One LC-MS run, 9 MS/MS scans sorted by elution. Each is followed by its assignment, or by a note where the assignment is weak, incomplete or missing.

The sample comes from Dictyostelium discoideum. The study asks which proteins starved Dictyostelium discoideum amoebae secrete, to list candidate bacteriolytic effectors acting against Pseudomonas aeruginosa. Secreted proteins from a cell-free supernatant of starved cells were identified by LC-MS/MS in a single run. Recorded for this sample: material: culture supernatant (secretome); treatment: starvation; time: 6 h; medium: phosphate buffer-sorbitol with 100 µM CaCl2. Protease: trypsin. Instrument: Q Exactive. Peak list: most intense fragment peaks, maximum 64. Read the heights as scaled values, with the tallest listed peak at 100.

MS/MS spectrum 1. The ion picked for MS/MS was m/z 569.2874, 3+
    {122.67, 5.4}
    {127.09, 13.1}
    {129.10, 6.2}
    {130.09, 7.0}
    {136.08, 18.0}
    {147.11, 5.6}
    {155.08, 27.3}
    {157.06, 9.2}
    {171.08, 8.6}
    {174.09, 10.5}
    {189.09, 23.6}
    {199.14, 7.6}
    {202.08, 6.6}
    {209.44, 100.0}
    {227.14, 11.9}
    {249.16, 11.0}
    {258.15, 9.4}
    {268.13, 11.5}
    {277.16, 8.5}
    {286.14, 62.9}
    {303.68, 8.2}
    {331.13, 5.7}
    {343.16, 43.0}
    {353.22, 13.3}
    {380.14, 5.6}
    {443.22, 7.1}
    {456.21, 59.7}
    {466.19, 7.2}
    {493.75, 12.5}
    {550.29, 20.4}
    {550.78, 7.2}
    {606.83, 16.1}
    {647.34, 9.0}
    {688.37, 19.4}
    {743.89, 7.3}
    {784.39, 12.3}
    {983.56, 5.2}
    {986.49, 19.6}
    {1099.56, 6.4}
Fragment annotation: y_1 +K at 147.11; y_5 at 647.34; y_6 +H at 784.39; y_7++ +T at 443.22; y_8 +T at 986.49; y_8++ at 493.75; y_9 +L at 1099.56; y_9++ at 550.29; y_10++ +L at 606.83; y_11++ +Y at 688.37; b_2 +NS at 202.08; b_3 +E at 331.13; y_1-H2O at 129.10; y_1-NH3 at 130.09; y_2-H2O at 258.15; y_12-H2O++ at 743.89; a_2 at 174.09; int(SEY) at 380.14; imm Y at 136.08
Candidates:
1. NSEYLLTTHNKEEK (secure)
Calculated monoisotopic mass: 1704.8319 Da | Precursor error: +5.0 ppm | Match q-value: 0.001

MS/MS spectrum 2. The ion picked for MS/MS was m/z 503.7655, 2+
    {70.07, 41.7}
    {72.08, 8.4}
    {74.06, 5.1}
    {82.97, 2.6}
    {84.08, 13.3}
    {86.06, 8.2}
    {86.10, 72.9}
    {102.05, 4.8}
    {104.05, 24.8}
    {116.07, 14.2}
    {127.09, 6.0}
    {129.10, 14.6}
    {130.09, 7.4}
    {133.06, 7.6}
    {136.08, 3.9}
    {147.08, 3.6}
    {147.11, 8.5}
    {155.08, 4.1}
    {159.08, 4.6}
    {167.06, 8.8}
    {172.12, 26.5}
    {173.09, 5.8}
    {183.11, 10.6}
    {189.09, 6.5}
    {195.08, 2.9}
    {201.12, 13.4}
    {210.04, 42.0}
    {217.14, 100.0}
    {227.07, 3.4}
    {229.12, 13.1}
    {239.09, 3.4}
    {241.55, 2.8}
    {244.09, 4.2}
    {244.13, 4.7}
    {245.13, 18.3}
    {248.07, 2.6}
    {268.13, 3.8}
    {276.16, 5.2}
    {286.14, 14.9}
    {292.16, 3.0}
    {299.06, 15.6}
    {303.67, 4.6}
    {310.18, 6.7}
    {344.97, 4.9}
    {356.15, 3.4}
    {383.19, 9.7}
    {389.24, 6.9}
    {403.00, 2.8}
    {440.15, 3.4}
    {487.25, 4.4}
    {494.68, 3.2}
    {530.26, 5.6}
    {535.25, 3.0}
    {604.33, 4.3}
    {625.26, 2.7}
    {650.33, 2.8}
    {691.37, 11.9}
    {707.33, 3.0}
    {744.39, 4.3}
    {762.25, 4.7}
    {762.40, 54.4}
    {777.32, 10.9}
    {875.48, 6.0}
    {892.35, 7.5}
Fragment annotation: y_1 +K at 147.11; y_2 +E at 276.16; y_3 +L at 389.24; y_5 +SQ at 604.33; y_6 +S at 691.37; y_7 +A at 762.40; y_8 +I at 875.48; b_2 +MI at 245.13; y_1-H2O at 129.10; y_1-NH3 at 130.09; y_7-H2O at 744.39; a_2 at 217.14; int(AS) at 159.08; imm K-NH3 at 84.08; imm L/I at 86.10; imm E at 102.05; imm M at 104.05
Candidates:
1. MIASSQLEK (secure)
Calculated monoisotopic mass: 1005.5165 Da | Precursor error: -0.0 ppm | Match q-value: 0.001

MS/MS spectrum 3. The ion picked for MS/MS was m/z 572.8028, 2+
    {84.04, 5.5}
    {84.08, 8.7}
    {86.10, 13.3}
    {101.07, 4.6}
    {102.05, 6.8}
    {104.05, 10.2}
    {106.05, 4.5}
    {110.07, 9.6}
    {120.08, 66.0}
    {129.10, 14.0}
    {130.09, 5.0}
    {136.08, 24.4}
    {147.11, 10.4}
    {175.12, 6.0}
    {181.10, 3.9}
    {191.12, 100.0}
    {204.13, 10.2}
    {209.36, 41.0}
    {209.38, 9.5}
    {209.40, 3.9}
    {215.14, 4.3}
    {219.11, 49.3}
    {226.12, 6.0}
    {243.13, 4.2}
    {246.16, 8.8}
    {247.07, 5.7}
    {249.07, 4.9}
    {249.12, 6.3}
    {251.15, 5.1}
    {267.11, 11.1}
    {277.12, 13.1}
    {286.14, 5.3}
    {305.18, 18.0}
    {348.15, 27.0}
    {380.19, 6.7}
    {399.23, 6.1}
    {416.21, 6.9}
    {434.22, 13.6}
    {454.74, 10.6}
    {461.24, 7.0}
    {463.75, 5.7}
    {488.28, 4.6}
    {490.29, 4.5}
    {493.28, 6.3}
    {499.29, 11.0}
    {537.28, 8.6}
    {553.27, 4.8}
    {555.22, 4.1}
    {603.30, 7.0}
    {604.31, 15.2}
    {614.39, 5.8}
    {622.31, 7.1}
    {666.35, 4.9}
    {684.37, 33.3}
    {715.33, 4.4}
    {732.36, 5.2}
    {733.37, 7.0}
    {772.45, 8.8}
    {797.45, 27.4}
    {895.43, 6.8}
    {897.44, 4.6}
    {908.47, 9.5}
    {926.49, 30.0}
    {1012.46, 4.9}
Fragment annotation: y_1 +K at 147.11; y_2 +G at 204.13; y_3 +T at 305.18; y_4 +E at 434.22; y_5++ +H at 286.14; y_6 +L at 684.37; y_7 +L at 797.45; y_7++ at 399.23; y_8 +E at 926.49; y_8++ at 463.75; y_9++ +F at 537.28; b_2 +AF at 219.11; b_3 +E at 348.15; b_4 +L at 461.24; y_1-H2O at 129.10; y_1-NH3 at 130.09; y_4-H2O at 416.21; y_5-H2O at 553.27; y_6-H2O at 666.35; y_8-H2O at 908.47; y_8-H2O++ at 454.74; a_2 at 191.12; int(EL-CO) at 215.14; int(EL) at 243.13; int(FE-CO) at 249.12; int(LH) at 251.15; int(HE) at 267.11; int(FE) at 277.12; int(LHE) at 380.19; int(ELLH) at 493.28; imm E-H2O at 84.04; imm K-NH3 at 84.08; imm L/I at 86.10; imm E at 102.05; imm H at 110.07; imm F at 120.08
Candidates:
1. AFELLHETGK (secure)
Calculated monoisotopic mass: 1143.5924 Da | Precursor error: -1.2 ppm | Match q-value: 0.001

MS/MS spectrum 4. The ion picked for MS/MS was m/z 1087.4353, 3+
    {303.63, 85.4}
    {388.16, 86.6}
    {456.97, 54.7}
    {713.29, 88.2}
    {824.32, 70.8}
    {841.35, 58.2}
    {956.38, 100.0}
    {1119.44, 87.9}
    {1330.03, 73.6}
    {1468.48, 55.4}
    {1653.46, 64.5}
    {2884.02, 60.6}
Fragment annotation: y_5 at 713.29; y_6 +Q at 841.35; y_7 +D at 956.38; y_8 +Y at 1119.44; b_3 +NIC[Carbamidomethyl] at 388.16; y_6-NH3 at 824.32
Candidates:
1. NIC[Carbamidomethyl]TNPTNEC[Carbamidomethyl]KYEEDC[Carbamidomethyl]LYDQYC[Carbamidomethyl]QDK (uncertain)

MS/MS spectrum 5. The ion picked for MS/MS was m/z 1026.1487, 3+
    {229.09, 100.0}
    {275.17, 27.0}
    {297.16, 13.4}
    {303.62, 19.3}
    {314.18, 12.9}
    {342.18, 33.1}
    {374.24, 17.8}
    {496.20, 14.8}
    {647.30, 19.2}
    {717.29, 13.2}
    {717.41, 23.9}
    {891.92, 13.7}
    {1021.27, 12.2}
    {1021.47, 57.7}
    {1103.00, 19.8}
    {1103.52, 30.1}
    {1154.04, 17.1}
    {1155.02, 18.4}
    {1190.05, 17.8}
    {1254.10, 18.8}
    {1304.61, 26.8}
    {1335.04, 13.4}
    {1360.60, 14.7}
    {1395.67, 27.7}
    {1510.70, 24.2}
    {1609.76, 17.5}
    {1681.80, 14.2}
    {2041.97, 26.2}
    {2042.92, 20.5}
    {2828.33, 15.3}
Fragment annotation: y_3 +GAK at 275.17; y_4 +V at 374.24; y_13 at 1395.67; y_14 +D at 1510.70; y_15 +V at 1609.76; y_19 at 2041.97; y_19++ at 1021.47; y_20++ +Y at 1103.00; b_3 +NGG at 229.09; b_4 +I at 342.18; a_4 at 314.18; int(PYTAVD) at 647.30
Candidates:
1. NGGIQTEATYPYTAVDGEC[Carbamidomethyl]KFNSAQVGAK (probable)
Calculated monoisotopic mass: 3075.4244 Da | Precursor error: -0.0 ppm | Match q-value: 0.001

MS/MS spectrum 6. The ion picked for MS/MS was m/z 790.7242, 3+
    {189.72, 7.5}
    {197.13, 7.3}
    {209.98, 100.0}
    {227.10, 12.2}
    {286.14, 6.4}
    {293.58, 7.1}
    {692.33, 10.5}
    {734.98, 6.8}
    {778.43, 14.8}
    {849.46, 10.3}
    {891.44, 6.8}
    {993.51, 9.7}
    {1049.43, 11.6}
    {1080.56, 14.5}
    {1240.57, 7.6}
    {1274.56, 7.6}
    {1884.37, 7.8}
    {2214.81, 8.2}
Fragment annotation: y_7 at 778.43; y_8 +A at 849.46; y_10 +GS at 993.51; y_11 +S at 1080.56; y_12 +C[Carbamidomethyl] at 1240.57; b_6 at 692.33
Candidates:
1. YSVENVIEPVC[Carbamidomethyl]SGSATTTQTVK (probable)
Calculated monoisotopic mass: 2369.1421 Da | Precursor error: +3.7 ppm | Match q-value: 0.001

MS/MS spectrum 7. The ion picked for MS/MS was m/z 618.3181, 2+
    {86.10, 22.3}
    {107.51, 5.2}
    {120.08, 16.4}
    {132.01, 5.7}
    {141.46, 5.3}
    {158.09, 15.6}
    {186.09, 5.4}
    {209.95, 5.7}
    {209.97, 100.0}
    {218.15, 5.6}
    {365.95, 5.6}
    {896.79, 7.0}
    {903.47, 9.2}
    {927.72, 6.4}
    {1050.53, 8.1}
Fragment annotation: y_2 +AK at 218.15; y_8 at 903.47; y_9 +F at 1050.53; b_2 +NA at 186.09; a_2 at 158.09; imm L/I at 86.10; imm F at 120.08
Candidates:
1. NAFNDLETIAK (probable)
Calculated monoisotopic mass: 1234.6194 Da | Precursor error: +1.8 ppm | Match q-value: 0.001

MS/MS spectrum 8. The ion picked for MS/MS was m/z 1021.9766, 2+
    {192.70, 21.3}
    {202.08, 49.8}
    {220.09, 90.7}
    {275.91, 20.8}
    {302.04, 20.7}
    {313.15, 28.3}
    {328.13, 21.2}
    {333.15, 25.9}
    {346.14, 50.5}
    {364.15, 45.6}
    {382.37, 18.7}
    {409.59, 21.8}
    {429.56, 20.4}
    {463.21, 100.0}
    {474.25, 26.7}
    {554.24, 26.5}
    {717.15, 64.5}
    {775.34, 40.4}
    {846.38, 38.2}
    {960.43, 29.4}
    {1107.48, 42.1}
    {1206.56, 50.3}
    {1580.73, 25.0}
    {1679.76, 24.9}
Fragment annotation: y_2 +SN at 220.09; y_4 +GS at 364.15; y_5 +V at 463.21; b_7 at 775.34; b_8 +A at 846.38; b_9 +N at 960.43; b_10 +F at 1107.48; b_10++ at 554.24; b_11 +V at 1206.56; b_15 at 1580.73; y_2-H2O at 202.08; y_4-H2O at 346.14; int(ANF) at 333.15
Candidates:
1. NTDKC[Carbamidomethyl]GVANFVSSSIVGSSN (probable)
Calculated monoisotopic mass: 2041.9375 Da | Precursor error: +0.6 ppm | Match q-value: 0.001

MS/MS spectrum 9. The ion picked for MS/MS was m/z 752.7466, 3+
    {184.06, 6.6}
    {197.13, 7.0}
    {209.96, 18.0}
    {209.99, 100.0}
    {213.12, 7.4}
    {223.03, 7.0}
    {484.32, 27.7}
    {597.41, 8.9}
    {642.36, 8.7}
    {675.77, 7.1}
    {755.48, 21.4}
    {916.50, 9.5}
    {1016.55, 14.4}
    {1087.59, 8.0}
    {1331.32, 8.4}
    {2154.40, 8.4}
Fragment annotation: y_4 at 484.32; y_5 +L at 597.41; y_7 +GT at 755.48; y_9 +TC[Carbamidomethyl] at 1016.55; y_10 +A at 1087.59; y_12++ +PV at 642.36
Candidates:
1. ATSEILGSLTPVATC[Carbamidomethyl]GTLPLVR (probable)
Calculated monoisotopic mass: 2255.2195 Da | Precursor error: -0.7 ppm | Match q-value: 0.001